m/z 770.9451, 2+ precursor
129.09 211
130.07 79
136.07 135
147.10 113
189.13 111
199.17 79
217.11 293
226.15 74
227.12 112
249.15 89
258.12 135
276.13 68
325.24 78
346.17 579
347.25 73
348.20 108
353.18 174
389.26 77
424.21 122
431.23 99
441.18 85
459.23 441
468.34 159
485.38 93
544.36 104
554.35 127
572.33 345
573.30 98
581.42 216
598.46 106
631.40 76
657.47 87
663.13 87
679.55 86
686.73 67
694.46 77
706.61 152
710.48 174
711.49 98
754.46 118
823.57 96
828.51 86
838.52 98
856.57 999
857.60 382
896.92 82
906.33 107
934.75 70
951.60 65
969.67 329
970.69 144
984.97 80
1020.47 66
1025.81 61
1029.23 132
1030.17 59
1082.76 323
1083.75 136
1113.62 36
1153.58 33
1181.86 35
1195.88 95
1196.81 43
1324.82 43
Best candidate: SEEILIPKEIIEK
Reliability: 99%
Other possibilities: none in contention
Monoisotopic mass: 1539.8760 Da
Bonds covered: 9 of 12
Taxon: Homo sapiens
Interpreted peaks:
y1-H2O	129.09
y1	147.10
a2	189.13
b2-H2O	199.17
b2	217.11
y2-H2O	258.12
y2	276.13
b3	346.17
y3	389.26
a4	431.23
b4-H2O	441.18
b4	459.23
y4-NH3 or y8++	485.38
a5	544.36
b5-H2O	554.35
b5	572.33
b5 iso1	573.30
y10++	598.46
y5	631.40
y11++	663.13
a7	754.46
y7-H2O	838.52
y7	856.57
y7 iso1	857.60
y8-H2O	951.60
y8	969.67
y8 iso1	970.69
y9	1082.76
y9 iso1	1083.75
y10	1195.88
y10 iso1	1196.81
y11	1324.82

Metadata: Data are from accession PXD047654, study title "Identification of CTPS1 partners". The origin of the sample is Homo sapiens. Recorded for this sample: strain: HEK293T; material: cells; extract: GFP-Trap immunoprecipitate, on-bead tryptic digest. The proteins had been digested by trypsin. Instrument: Orbitrap Fusion, HCD. Fragment masses are of low resolution, good to about 0.5 m/z.